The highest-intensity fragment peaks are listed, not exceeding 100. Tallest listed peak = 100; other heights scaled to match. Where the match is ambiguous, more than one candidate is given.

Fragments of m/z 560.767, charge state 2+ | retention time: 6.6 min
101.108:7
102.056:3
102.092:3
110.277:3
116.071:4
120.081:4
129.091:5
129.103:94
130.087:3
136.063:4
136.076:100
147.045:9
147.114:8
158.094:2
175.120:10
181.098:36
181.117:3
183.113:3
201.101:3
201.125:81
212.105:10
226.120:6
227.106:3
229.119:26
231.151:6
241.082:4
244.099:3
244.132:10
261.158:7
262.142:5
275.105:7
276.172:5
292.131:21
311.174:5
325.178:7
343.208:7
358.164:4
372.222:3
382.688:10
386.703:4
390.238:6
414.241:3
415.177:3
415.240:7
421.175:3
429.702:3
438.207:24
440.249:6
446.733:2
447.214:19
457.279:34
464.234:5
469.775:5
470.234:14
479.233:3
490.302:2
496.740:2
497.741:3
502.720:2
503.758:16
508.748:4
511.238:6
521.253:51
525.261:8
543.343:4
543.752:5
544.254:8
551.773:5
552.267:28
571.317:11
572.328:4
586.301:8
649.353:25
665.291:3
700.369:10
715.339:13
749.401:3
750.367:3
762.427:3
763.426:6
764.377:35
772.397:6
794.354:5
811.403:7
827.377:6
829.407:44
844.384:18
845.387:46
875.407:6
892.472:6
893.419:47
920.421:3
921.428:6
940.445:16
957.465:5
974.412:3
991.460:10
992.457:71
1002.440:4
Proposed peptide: YQEENPNVK, 90%
Molecular formula: C48H73N13O18
Calculated monoisotopic mass: 1119.5197 Da
Explained intensity: 33%
Backbone bonds with an ion: 6 of 8
Source protein: Phosphate-binding protein (DEACI_0982, A0A8S0X3W3)
Location: 65-73
Precursor neutral mass: 1119.519 Da
Stretches of unproven order: P6-V8
Fragment matches: imm(Y) = 136.08, y1-H2O = 129.10, y7 = 829.41, y4 = 457.28, b2 = 292.13, y8-NH3 = 940.45, y8-H2O 2+ = 470.23, y5 = 571.32, y6 = 700.37, y1 = 147.11, b2-NH3 = 275.11, y7-H2O = 811.40, imm(K) = 101.11, y4-NH3 = 440.25, y8 = 957.47, precursor-H2O 2+ = 551.77, int(PNV) = 311.17, y8 2+ = 479.23, imm(E) = 102.06, y1-NH3 = 130.09, b8 = 974.41, b3 = 421.18

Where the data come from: Biological source: Acididesulfobacillus acetoxydans. Recorded for this sample: strain: DSM 29876; material: cells; medium: anoxic basal medium with glycerol and yeast extract; time: mid-exponential phase; treatment: nitrate as electron acceptor (20 mM nitrate). Peptides were generated by digestion with trypsin. The instrument was Orbitrap Exploris 480, and the fragmentation method was HCD.